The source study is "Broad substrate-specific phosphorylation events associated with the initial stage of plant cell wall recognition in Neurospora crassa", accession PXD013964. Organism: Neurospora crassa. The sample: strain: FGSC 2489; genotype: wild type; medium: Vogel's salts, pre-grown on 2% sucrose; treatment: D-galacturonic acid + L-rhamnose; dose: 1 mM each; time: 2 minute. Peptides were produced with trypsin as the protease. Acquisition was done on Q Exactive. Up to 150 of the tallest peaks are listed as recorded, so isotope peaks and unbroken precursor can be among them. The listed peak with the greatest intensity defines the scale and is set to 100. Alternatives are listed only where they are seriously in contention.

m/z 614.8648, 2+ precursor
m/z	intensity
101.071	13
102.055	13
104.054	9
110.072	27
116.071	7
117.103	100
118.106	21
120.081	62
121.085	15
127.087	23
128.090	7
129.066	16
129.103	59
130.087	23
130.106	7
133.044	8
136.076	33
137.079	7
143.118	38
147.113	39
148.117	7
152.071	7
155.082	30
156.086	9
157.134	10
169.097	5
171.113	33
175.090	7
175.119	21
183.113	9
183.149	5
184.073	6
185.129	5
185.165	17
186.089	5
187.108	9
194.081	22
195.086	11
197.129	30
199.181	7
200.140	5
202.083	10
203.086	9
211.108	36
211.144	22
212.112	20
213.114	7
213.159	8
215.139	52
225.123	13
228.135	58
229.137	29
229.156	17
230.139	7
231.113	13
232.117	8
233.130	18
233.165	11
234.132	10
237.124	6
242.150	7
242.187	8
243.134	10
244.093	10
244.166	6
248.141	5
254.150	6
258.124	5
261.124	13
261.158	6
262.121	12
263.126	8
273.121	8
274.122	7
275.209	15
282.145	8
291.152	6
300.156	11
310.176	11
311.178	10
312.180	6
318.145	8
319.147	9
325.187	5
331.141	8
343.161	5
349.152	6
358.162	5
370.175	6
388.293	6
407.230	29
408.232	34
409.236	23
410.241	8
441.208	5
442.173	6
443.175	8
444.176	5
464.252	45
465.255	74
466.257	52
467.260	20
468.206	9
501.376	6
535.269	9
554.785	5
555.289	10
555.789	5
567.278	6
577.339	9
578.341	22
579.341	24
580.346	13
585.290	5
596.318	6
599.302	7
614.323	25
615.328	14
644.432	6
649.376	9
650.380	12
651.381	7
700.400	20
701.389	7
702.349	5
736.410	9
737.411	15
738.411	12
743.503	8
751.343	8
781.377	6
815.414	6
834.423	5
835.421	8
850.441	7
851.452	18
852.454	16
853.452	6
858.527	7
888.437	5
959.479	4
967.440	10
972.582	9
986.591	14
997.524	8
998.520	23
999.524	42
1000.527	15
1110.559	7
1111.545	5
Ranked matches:
1) EIGADVE(me)LLKK	possible
Neutral mass: 1227.715 Da
Ions assigned:
147.113 y(1)
275.209 y(2)
388.293 y(3)
501.376 y(4)
644.432 y(5)
743.503 y(6)
858.527 y(7)
986.591 y(9)
243.134 b(2)
300.156 b(3)
585.290 b(6)
129.103 y(1)-H2O
130.087 y(1)-NH3
225.123 b(2)-H2O
282.145 b(3)-H2O
468.206 b(5)-H2O
567.278 b(6)-H2O
102.055 a(1)
215.139 a(2)
130.106 y(1)-H2O isotope
148.117 y(1) isotope